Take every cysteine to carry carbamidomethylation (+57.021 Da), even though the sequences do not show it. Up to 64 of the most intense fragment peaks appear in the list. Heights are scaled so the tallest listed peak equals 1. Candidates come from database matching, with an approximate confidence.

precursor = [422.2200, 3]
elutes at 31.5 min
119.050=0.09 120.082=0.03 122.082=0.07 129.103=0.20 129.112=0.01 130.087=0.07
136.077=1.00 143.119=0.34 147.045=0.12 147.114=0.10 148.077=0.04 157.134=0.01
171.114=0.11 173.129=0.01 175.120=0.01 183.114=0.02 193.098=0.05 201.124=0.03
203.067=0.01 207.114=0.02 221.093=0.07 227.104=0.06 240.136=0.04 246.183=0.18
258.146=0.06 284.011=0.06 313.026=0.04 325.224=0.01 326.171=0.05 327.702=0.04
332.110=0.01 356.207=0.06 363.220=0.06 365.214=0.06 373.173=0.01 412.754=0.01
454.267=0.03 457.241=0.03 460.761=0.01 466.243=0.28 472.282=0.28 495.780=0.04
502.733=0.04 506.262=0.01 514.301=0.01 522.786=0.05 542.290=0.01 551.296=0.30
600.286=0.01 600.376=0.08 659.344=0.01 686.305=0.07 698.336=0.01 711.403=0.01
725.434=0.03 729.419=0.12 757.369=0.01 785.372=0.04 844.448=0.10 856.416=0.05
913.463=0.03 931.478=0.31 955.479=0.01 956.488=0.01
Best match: YGISN[Deamidated]EKPEVK (high)
Formula: C56H89N13O20
Precursor error: +2.8 ppm
Matched intensity: 81%
Bonds covered: 9 of 10
From protein: RNA polymerase II-associated factor 1 homolog (PAF1, Q8N7H5)
Residues: 144-154
Taxon: Homo sapiens
Peak assignments:
129.103,y1-H2O+
130.087,y1-NH3+
136.077,immonium Y
143.119,internal GI-CO
147.114,y1+
171.114,internal GI
173.129,internal IS-CO
183.114,internal IS-H2O
193.098,a2+
201.124,internal IS
203.067,internal SN[Deamidated]
221.093,b2+
227.104,internal PE
240.136,internal EK-H2O
246.183,y2+
258.146,internal EK
326.171,internal PEV
332.110,internal SN[Deamidated]E
356.207,y6-H2O++
365.214,y6++
373.173,internal N[Deamidated]EK
454.267,y4-H2O+
457.241,y8-H2O++
466.243,y8++
472.282,y4+
522.786,y9++
542.290,y10-H2O++
551.296,y10++
600.376,y5+
711.403,y6-H2O+
729.419,y6+
844.448,y7+
913.463,y8-H2O+
931.478,y8+

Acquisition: The sample comes from Homo sapiens. Cleavage enzyme: trypsin. Dissociation method: HCD.